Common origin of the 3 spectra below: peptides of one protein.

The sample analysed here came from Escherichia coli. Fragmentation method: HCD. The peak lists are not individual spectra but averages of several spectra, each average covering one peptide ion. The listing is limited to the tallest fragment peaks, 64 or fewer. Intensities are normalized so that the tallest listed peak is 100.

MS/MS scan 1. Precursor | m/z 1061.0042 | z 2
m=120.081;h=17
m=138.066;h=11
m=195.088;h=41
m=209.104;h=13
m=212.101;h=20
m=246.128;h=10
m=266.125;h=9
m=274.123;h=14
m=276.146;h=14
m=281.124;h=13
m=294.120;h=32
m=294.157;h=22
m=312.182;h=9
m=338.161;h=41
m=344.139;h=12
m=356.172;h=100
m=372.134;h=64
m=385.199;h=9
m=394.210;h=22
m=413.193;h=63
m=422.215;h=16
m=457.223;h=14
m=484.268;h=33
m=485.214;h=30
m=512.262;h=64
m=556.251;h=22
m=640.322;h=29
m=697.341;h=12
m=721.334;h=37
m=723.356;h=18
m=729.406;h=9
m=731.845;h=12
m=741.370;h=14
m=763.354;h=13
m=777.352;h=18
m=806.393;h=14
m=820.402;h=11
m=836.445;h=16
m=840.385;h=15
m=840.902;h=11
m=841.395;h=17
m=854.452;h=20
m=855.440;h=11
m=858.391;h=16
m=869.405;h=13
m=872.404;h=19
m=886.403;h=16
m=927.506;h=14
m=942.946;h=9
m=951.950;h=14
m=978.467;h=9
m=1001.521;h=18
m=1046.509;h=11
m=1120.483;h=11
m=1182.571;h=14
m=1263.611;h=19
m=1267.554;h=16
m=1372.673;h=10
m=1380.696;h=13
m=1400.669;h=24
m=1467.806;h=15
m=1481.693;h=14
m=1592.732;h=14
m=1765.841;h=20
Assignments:
m/z 721.334: y6
m/z 858.391: y7
m/z 1120.483: y9
m/z 1267.554: y10
m/z 1481.693: y12
m/z 1765.841: y15
m/z 951.950: y16(2+)
m/z 356.172: b3
m/z 413.193: b4
m/z 512.262: b5
m/z 640.322: b6
m/z 741.370: b7
m/z 854.452: b8
m/z 1001.521: b9
m/z 1263.611: b11
m/z 1400.669: b12
m/z 806.393: b14(2+)
m/z 886.403: b15(2+)
m/z 942.946: b16(2+)
m/z 978.467: b17(2+)
m/z 1592.732: y13-NH3
m/z 338.161: b3-H2O
m/z 723.356: b7-H2O
m/z 836.445: b8-H2O
m/z 385.199: a4
m/z 484.268: a5
m/z 1372.673: a12
m/z 195.088: internal-HG
m/z 209.104: internal-AH
m/z 212.101: internal-PN
m/z 246.128: internal-C[Carbamidomethyl]I-CO
m/z 266.125: internal-AHG
m/z 274.123: internal-C[Carbamidomethyl]I
m/z 294.157: internal-HGV
m/z 372.134: internal-PNC[Carbamidomethyl]
m/z 422.215: internal-HGVQ
m/z 485.214: internal-PNC[Carbamidomethyl]I
m/z 556.251: internal-PNC[Carbamidomethyl]IA
m/z 120.081: imm. F
Rank 1: FAHGVQTLFFDHPNC[Carbamidomethyl]IAF
Conf.: confident, 99%
Lower-ranked matches: nothing close

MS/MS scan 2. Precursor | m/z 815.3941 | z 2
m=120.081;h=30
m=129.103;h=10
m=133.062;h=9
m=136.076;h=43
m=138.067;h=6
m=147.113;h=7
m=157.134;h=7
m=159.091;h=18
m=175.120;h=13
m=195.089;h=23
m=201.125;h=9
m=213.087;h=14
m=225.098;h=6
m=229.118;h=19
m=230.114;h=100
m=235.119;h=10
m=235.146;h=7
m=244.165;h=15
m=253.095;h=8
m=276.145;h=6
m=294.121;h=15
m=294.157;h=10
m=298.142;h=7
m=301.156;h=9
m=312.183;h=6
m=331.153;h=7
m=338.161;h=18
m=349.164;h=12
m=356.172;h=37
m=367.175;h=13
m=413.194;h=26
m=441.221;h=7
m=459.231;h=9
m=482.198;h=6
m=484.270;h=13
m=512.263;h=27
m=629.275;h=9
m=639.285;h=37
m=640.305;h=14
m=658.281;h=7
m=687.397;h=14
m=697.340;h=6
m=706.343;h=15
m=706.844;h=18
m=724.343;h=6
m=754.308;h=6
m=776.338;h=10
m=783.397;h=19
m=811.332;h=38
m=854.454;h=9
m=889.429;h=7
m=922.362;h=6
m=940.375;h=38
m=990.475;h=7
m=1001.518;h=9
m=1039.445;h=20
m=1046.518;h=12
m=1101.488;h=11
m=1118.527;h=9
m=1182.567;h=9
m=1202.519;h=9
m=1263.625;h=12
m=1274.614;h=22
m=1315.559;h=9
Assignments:
m/z 133.062: y1
m/z 230.114: y2
m/z 367.175: y3
m/z 482.198: y4
m/z 629.275: y5
m/z 776.338: y6
m/z 889.429: y7
m/z 990.475: y8
m/z 1118.527: y9
m/z 1274.614: y11
m/z 706.343: y12(2+)
m/z 356.172: b3
m/z 413.194: b4
m/z 512.263: b5
m/z 854.454: b8
m/z 1001.518: b9
m/z 1263.625: b11
m/z 213.087: y2-NH3
m/z 349.164: y3-H2O
m/z 1101.488: y9-NH3
m/z 697.340: y12-H2O(2+)
m/z 338.161: b3-H2O
m/z 724.343: b7-NH3
m/z 484.270: a5
m/z 195.089: internal-HG
m/z 225.098: internal-DH-CO
m/z 235.119: internal-HP
m/z 253.095: internal-DH
m/z 294.157: internal-HGV
m/z 120.081: imm. F
m/z 706.844: y12(2+) 13C
Rank 1: FAHGVQTLFFDHPN
Conf.: confident, 99%
Lower-ranked matches: nothing close

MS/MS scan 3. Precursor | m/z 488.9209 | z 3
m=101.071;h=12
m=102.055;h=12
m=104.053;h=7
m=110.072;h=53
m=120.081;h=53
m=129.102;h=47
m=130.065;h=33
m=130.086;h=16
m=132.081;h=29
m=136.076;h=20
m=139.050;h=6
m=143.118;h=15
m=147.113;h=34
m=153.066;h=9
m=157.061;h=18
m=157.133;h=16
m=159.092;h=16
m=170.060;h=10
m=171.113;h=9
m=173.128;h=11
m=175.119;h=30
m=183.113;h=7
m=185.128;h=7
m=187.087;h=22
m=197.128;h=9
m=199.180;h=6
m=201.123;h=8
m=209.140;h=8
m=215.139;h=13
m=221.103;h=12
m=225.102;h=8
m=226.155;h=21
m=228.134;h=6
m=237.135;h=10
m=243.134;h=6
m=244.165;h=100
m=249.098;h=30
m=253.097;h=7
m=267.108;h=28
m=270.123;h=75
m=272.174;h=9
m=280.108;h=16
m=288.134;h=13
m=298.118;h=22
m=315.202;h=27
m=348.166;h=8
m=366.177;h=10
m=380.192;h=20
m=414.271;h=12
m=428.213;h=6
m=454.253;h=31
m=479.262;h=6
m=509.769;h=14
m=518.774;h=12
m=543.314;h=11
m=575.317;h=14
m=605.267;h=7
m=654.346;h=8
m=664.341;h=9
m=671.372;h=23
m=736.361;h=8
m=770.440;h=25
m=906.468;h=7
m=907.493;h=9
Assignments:
m/z 147.113: y1
m/z 244.165: y2
m/z 315.202: y3
m/z 414.271: y4
m/z 543.314: y5
m/z 671.372: y6
m/z 770.440: y7
m/z 907.493: y8
m/z 454.253: y8(2+)
m/z 518.774: y9(2+)
m/z 575.317: y10(2+)
m/z 129.102: y1-H2O
m/z 130.086: y1-NH3
m/z 226.155: y2-H2O
m/z 654.346: y6-NH3
m/z 509.769: y9-H2O(2+)
m/z 298.118: b2-H2O
m/z 102.055: a1
m/z 288.134: a2
m/z 348.166: internal-EHV-H2O
m/z 366.177: internal-EHV
m/z 380.192: internal-IEH
m/z 428.213: internal-QEVA
m/z 479.262: internal-IEHV
m/z 101.071: imm. Q
m/z 110.072: imm. H
m/z 159.092: imm. W
Rank 1: EWIEHVQEVAPK
Conf.: confident, 99%
Lower-ranked matches: nothing close

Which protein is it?
Cytoplasmic alpha-amylase (amyA, P26612).

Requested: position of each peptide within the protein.
EWIEHVQEVAPK (247-258), FAHGVQTLFFDHPN (405-418), FAHGVQTLFFDHPNCIAF (405-422).

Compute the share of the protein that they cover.
6% of the sequence (30 out of 495 residues).